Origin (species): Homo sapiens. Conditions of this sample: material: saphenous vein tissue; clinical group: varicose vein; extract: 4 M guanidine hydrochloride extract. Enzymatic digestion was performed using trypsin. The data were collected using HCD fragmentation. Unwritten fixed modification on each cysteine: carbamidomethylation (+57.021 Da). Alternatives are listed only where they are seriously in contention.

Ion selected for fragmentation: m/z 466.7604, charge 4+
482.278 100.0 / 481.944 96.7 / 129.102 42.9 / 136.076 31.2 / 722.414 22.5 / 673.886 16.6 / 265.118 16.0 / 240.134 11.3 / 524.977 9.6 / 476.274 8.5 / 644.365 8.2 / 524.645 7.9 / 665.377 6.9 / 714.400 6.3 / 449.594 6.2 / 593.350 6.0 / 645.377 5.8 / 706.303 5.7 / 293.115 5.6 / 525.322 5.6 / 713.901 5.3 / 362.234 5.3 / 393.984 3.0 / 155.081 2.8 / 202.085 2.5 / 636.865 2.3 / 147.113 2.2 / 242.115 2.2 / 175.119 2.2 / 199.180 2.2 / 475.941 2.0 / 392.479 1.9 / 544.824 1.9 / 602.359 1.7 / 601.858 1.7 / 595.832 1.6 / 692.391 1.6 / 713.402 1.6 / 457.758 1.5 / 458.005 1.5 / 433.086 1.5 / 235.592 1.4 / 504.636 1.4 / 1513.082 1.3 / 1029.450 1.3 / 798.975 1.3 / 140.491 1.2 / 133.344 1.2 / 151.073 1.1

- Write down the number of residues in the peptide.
  The peptide has 16 residues.

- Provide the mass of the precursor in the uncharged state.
  The m/z less the proton mass (1.00728), all multiplied by 4, is 1863.012 Da.

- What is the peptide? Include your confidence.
  1. YEKPGSPPREVVPRPR [99%]

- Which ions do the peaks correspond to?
  175.119 [y(1)] | 525.322 [y(4)] | 362.234 [y(6)++] | 601.858 [y(10)++] | 645.377 [y(11)++] | 673.886 [y(12)++] | 449.594 [y(12)+++] | 722.414 [y(13)++] | 481.944 [y(13)+++] | 524.645 [y(14)+++] | 293.115 [b(2)] | 544.824 [y(9)-NH3++] | 593.350 [y(10)-NH3++] | 636.865 [y(11)-NH3++] | 665.377 [y(12)-NH3++] | 713.402 [y(13)-H2O++] | 713.901 [y(13)-NH3++] | 265.118 [a(2)] | 155.081 [internal PG] | 242.115 [internal PGS] | 136.076 [imm(Y)] | 482.278 [y(13)+++ isotope] | 524.977 [y(14)+++ isotope] | 602.359 [y(10)++ isotope] | 714.400 [y(13)-NH3++ isotope]